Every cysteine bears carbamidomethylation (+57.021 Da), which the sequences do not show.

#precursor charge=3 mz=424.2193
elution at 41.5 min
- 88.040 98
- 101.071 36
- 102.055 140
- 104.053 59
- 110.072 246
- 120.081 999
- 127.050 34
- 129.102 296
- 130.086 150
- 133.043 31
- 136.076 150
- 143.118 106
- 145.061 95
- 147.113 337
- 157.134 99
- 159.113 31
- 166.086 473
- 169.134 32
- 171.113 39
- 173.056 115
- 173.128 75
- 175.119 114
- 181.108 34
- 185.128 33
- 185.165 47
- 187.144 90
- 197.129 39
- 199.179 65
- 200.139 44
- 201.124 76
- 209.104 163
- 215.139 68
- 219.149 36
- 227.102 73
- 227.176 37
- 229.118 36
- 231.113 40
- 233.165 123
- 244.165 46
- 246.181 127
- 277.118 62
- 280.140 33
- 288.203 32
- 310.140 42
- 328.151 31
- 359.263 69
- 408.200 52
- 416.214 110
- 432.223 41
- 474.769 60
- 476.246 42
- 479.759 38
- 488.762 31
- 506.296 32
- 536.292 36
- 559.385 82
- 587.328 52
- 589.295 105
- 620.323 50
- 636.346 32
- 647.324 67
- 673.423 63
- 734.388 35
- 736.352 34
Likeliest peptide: HAAQKPETLEF
Assignment confidence: firm
Modifications: none | Calculated mass: 1269.6354 Da | Mass error: +0.6 ppm | Share of listed intensity explained: 40% | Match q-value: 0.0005 | Stretches of unproven order: H1-A2, P6-T8
Explained peaks:
mz,ion
101.071,immonium Q
102.055,immonium E
110.072,immonium H
120.081,immonium F
166.086,y1
181.108,a2
209.104,b2
277.118,y2-18
280.140,b3
310.140,int(PET-18)
328.151,int(PET)
408.200,b4
432.223,b8^2+
479.759,b9-18^2+
488.762,b9^2+
536.292,b5

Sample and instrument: The proteins were cleaved with trypsin.